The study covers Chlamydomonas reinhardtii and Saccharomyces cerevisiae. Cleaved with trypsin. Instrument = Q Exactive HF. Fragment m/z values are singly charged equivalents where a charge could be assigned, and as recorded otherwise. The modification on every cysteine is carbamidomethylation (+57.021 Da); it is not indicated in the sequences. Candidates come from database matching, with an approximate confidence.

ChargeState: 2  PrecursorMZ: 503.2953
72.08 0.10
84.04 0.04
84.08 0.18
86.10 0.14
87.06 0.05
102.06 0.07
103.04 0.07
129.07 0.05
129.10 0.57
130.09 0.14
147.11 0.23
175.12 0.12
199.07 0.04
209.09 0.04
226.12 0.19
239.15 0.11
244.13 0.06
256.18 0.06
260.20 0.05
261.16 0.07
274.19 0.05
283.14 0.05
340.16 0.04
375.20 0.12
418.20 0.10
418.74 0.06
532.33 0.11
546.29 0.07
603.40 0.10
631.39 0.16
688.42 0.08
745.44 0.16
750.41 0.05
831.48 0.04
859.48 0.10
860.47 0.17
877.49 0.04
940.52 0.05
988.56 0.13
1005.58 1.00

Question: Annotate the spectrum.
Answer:
| m/z | ion |
|---|---|
| 147.11 | y1 |
| 261.16 | y2 |
| 375.20 | y4 |
| 750.41 | y7 |
| 256.18 | b2 |
| 532.33 | b4 |
| 631.39 | b5 |
| 688.42 | b6 |
| 745.44 | b7 |
| 859.48 | b8 |
| 129.10 | y1-H2O |
| 130.09 | y1-NH3 |
| 244.13 | y2-NH3 |
| 239.15 | b2-NH3 |
| 603.40 | a5 |
| 831.48 | a8 |
| 1005.58 | precursor |
| 72.08 | V immonium |
| 84.08 | K-NH3 immonium |
| 86.10 | L/I immonium |
| 87.06 | N immonium |

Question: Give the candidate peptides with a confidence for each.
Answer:
- VRYLVGGNK	99%